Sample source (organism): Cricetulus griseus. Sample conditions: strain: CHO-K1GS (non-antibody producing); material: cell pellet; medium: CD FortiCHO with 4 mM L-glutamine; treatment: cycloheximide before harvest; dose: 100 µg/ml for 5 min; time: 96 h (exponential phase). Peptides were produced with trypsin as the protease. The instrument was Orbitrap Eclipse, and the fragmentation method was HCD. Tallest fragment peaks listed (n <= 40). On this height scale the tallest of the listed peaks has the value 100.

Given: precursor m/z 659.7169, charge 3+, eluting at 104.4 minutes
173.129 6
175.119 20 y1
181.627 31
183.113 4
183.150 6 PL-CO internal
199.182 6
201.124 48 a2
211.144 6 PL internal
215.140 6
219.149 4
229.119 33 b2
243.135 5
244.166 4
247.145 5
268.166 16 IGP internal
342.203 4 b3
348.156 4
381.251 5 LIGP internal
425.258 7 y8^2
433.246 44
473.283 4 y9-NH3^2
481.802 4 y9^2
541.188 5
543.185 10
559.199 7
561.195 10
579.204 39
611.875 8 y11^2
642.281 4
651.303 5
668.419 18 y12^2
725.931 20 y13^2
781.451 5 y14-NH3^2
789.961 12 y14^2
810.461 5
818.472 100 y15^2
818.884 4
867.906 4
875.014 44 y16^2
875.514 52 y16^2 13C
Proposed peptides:
- DLLGQDIFLIGPPGPLRR - 99%
Modifications: none | Chemical formula: C91H149N25O24 | Calculated mass: 1976.1207 Da | Error: +4.1 ppm | Matched intensity: 66% | Bonds covered: 9 of 17 | Measured neutral mass: 1976.129 Da